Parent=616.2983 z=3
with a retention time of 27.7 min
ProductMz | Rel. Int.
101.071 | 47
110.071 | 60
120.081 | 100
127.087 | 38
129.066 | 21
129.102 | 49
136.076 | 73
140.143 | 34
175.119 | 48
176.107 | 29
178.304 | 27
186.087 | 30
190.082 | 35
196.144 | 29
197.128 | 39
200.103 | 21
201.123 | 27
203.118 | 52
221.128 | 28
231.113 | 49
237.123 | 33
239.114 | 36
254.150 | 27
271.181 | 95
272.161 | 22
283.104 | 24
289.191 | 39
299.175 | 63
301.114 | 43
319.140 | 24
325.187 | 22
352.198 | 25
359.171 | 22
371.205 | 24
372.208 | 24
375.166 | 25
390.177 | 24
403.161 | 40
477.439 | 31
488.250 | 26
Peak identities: none made
Candidate: unknown

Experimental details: Taxon: Scylla paramamosain. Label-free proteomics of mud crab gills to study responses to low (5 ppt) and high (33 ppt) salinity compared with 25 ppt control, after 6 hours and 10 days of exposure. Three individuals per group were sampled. Peptides were generated by digestion with trypsin. Instrument = Orbitrap Fusion Lumos; fragmentation = HCD.